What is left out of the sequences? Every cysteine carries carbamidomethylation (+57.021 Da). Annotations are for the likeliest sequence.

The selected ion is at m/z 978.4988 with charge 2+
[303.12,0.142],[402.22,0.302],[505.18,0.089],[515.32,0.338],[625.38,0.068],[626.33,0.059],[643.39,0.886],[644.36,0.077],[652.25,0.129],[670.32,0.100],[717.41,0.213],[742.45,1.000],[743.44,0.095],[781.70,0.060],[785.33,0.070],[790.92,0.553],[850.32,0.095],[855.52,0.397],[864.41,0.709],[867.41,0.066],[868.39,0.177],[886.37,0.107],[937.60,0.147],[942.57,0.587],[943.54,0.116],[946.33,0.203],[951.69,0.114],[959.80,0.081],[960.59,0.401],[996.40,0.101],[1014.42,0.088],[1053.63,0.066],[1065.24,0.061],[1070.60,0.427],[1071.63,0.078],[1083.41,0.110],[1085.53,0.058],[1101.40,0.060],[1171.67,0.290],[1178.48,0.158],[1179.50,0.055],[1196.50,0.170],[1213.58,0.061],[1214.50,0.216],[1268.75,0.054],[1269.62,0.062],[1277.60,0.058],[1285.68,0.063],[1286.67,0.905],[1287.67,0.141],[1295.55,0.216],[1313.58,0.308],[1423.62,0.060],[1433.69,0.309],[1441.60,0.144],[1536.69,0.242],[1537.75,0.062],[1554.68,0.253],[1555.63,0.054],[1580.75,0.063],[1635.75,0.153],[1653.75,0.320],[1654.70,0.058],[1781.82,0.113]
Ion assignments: 303.12: y2 +QR | 402.22: y3 +V | 515.32: y4 +L | 643.39: y5 +Q | 742.45: y6 +V | 855.52: y7 +I | 942.57: y8 +S | 1070.60: y9 +Q | 1171.67: y10 +T | 1286.67: y11 +N(deam) | 1433.69: y12 +M(ox) | 717.41: y12(2+) | 1580.75: y13 +F | 790.92: y13(2+) | 864.41: y14(2+) +F | 670.32: b5 | 785.33: b6 +N(deam) | 886.37: b7 +T | 1014.42: b8 +Q | 1101.40: b9 +S | 1214.50: b10 +I | 1313.58: b11 +V | 1441.60: b12 +Q | 1554.68: b13 +L | 1653.75: b14 +V | 1781.82: b15 +Q | 625.38: y5-H2O | 1053.63: y9-NH3 | 1268.75: y11-H2O | 1269.62: y11-NH3 | 505.18: b4-H2O | 652.25: b5-H2O | 868.39: b7-H2O | 996.40: b8-H2O | 1083.41: b9-H2O | 1196.50: b10-H2O | 1295.55: b11-H2O | 1423.62: b12-H2O | 1536.69: b13-H2O | 1635.75: b14-H2O | 1285.68: a11 | 644.36: y5 isotope | 743.44: y6 isotope | 943.54: y8 isotope | 1071.63: y9 isotope | 1287.67: y11 isotope | 1555.63: b13 isotope | 1654.70: b14 isotope
Leading candidate: EVFFM(ox)N(deam)TQSIVQLVQR
Certainty: 99%
Mods: oxidation on M5 and deamidation on N6
Molecular formula: C87H138N22O27S
Mass error: +0.4 ppm
Share of listed intensity explained: 87%
Bonds covered: 14 of 15
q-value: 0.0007
Neutral mass: 1954.983 Da

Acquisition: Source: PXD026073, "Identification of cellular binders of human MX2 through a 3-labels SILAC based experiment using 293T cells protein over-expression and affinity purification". Sampled organism(s): Homo sapiens. Experimental condition: strain: 293T; material: cell lysate; extract: streptavidin affinity purification. The protease here was trypsin. Instrument | LTQ Orbitrap Velos. Low-resolution MS/MS; allow 0.5 m/z on fragment masses.